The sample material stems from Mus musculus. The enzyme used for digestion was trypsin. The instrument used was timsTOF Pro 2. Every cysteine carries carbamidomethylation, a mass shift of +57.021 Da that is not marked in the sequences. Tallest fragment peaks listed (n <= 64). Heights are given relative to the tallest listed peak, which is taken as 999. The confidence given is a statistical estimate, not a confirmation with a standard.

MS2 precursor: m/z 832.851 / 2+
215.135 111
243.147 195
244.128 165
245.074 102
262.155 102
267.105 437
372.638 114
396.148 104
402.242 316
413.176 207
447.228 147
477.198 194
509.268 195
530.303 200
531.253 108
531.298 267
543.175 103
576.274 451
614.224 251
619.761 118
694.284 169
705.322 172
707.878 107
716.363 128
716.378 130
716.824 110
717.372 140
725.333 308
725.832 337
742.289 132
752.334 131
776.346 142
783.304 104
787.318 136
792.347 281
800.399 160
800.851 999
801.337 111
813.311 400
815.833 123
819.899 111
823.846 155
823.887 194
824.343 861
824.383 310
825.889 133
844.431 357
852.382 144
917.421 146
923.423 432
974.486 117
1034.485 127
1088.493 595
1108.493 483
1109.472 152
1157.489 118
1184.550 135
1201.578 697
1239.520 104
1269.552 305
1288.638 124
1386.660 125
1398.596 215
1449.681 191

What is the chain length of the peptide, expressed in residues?
13 residues long.

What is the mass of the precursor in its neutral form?
Mass (neutral) 1663.687 Da, computed as (m/z − 1.00728) × 2.

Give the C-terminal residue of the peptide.
Residue: lysine (K).

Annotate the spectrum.
* 447.228 = y3
* 576.274 = y4
* 705.322 = y5
* 852.382 = y6
* 923.423 = y7
* 1269.552 = y10
* 1398.596 = y11
* 267.105 = b2
* 396.148 = b3
* 543.175 = b4
* 614.224 = b5
* 742.289 = b6
* 813.311 = b7
* 244.128 = y2-NH3
* 800.851 = precursor-CH4SO²⁺
* 823.846 = precursor-H2O²⁺
* 824.343 = precursor-NH3²⁺
* 477.198 = AFEE internal

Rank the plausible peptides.
HEEM(+15.99)AQAFEEWNK (prob. 99%)
Likely also present: TITM(+15.99)LDEQGEQLNR (2+, m/z 832.39): y3 402.242, y4 530.303, y6 716.363, y9 1088.493, y10 1201.578